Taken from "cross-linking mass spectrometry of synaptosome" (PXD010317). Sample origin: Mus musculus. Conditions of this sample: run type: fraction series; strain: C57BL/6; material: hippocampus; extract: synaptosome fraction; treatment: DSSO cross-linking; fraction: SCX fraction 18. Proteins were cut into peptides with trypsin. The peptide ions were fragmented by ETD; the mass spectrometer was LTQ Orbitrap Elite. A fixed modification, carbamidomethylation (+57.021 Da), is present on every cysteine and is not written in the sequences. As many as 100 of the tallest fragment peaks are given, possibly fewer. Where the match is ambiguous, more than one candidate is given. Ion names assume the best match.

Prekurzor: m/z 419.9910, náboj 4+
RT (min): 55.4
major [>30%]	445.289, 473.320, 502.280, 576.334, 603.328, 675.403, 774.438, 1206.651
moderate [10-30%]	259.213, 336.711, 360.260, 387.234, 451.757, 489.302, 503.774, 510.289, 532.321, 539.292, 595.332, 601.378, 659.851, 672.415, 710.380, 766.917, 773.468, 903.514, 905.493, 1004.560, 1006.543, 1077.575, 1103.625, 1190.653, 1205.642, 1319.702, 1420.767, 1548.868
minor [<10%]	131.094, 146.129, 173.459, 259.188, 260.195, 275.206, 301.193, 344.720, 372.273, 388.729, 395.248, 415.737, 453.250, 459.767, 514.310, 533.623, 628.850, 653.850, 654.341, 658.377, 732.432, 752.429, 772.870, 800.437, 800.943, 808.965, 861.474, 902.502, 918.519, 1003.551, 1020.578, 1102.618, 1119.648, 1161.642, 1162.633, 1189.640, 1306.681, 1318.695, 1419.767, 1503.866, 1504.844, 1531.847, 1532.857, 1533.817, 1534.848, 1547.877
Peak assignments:
131.094: z1
146.129: c1
259.188: z2
259.213: c2
260.195: z2+1
275.206: y2
301.193: z5^2+
336.711: z6^2+
360.260: c3
372.273: z3
387.234: z7^2+
388.729: c7^2+
451.757: z8^2+
453.250: c8^2+
473.320: z4
489.302: c4
502.280: z9^2+
503.774: c9^2+
539.292: c10^2+
576.334: c5
595.332: z11^2+
601.378: z5
603.328: c11^2+
653.850: c12^2+
659.851: z12^2+
672.415: z6
675.403: c6
710.380: c13^2+
766.917: z14^2+
773.468: z7
774.438: c14^2+
902.502: z8
903.514: z8+1
905.493: c8
918.519: y8
1003.551: z9
1004.560: z9+1
1006.543: c9
1077.575: c10
1102.618: z10
1103.625: z10+1
1190.653: z11+1
1205.642: c11
1206.651: c11 isotope
1306.681: c12
1318.695: z12
1319.702: z12+1
1419.767: c13
1420.767: c13 isotope
1547.877: c14
Top hit: KITESVTETAQTIKK
Match confidence: 99%
Next best: -
Theoretical neutral mass: 1675.9356 Da | Precursor mass error: -0.4 ppm | Share of listed intensity explained: 81% | Cleavages seen: 14 of 14 | Taxon: Mus musculus | Measured neutral mass: 1675.935 Da